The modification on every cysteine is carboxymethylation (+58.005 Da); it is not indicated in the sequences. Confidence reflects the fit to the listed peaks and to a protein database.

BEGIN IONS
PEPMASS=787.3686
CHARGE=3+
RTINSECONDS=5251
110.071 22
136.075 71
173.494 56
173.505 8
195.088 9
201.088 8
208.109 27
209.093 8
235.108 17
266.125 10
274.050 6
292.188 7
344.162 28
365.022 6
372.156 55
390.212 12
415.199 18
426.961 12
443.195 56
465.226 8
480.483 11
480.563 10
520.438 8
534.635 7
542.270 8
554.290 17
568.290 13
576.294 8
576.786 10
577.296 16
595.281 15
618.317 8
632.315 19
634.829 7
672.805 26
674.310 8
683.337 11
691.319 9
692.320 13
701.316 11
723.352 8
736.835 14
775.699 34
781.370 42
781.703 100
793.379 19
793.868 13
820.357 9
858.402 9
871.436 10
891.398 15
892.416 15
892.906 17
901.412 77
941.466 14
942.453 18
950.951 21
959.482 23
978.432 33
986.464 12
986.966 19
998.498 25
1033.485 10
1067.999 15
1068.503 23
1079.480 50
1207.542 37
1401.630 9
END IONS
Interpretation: QPYAVSELAGHQTSAES[Formyl]WGTGR [90%]
Chemical formula: C101H150N30O36
Error: +0.5 ppm
Explained intensity: 76%
From protein: Large ribosomal subunit protein uL4 (RPL4, P36578)
Measured neutral mass: 2359.084 Da
Peak identities: 110.07: immonium H | 136.08: immonium Y | 195.09: internal GH | 201.09: internal AE | 208.11: b_2-H2O+ | 209.09: b_2-NH3+ | 235.11: internal YA | 266.13: internal HQ | 372.16: b_3-NH3+ | 390.21: y_4+ | 443.20: b_4-NH3+ | 542.27: b_5-NH3+ | 568.29: b_11-H2O++ | 576.29: y_5+ | 577.30: b_11++ | 632.32: b_12-H2O++ | 672.81: y_12++ | 683.34: b_13-NH3++ | 691.32: y_6+ | 701.32: y_13++ | 736.84: y_14++ | 781.37: p-H2O+++ | 781.70: p-NH3+++ | 793.38: y_15++ | 820.36: y_7+ | 871.44: b_8-NH3+ | 891.40: y_8+ | 892.42: y_17-H2O++ | 892.91: b_17++ | 901.41: y_17++ | 941.47: b_9-H2O+ | 942.45: b_9-NH3+ | 950.95: y_18++ | 959.48: b_9+ | 978.43: y_9+ | 986.46: y_19++ | 986.97: y_19++ M+1 | 998.50: b_10-H2O+ | 1068.00: y_20++ | 1068.50: y_20++ M+1 | 1079.48: y_10+ | 1207.54: y_11+ | 1401.63: y_13+

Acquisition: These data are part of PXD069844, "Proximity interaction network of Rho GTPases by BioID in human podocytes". Sample source (organism): Homo sapiens. Experimental condition: material: immortalized podocytes, streptavidin pulldown. The digesting enzyme was trypsin. Mass spectrometer: Orbitrap Fusion.